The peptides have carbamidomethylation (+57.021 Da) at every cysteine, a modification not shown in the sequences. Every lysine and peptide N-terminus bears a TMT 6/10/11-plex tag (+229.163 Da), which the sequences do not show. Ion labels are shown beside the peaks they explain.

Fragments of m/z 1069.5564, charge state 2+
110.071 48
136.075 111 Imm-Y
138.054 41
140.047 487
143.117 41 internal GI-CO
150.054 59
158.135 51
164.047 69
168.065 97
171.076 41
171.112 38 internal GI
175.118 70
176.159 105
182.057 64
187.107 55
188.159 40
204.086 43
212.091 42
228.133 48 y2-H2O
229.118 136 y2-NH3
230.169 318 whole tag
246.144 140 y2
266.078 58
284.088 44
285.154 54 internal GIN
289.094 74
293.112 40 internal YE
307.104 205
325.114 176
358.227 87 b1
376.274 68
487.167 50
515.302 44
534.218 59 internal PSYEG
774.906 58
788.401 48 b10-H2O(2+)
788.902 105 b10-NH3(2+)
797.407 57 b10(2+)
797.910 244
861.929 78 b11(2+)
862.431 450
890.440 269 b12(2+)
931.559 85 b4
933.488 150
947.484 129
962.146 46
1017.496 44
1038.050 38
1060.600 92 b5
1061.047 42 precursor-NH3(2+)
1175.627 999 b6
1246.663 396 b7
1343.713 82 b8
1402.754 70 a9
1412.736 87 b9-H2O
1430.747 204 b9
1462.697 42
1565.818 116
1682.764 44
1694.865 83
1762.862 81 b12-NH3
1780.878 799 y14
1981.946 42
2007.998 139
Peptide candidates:
* QSKEEDAPSYEGINI - 99%
Mods: only the fixed ones
Chemical formula: C87[13C]8H150N20[15N]2O33
Theoretical neutral mass: 2137.0945 Da
Mass error: +1.8 ppm
Explained intensity: 56%
Bond coverage: 11 of 14
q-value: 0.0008
Order not shown by the fragments: S2-E4, N14-I15

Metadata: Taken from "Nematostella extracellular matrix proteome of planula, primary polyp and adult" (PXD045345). organism=Nematostella vectensis. Sample conditions: material: decellularized mesoglea (extracellular matrix). Protease used: trypsin. MS used: Q Exactive.